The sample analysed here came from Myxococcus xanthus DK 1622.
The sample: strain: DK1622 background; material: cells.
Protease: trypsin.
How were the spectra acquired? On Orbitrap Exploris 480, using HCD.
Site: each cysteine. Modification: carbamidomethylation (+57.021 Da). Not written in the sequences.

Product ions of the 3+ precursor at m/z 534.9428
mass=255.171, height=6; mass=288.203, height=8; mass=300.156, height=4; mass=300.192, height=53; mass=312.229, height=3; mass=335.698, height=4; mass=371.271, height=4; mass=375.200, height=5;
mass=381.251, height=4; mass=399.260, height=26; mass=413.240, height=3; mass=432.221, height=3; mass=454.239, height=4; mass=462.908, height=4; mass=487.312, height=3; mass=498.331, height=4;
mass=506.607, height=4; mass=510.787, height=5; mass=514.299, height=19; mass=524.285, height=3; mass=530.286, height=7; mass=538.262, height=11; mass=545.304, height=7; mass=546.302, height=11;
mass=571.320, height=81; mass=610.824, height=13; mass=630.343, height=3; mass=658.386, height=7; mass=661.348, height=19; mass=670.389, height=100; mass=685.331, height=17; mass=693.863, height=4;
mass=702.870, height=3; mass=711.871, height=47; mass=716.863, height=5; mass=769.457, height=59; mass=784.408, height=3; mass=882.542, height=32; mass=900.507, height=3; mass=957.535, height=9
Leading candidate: EKLPTYSVFYEAR [0.90]
Formula: C75H111N17O22 | Explained intensity: 6% | From protein: Glutamine-dependent NAD(+) synthetase (nadE, Q1CXA5) | Precursor neutral mass: 1601.807 Da | Residues the ladder does not order: E1-S7, E11-R13
Annotation: 375.200 (y3) | 524.285 (b9-H2O²⁺) | 538.262 (y4) | 685.331 (y5) | 784.408 (y6)
Another precursor seems to contribute: SVIVVGPELR [z=2] - 288.203 (y2) | 300.192 (b3) | 399.260 (b4) | 498.331 (b5) | 514.299 (y4) | 571.320 (y5) | 670.389 (y6) | 769.457 (y7) | 882.542 (y8)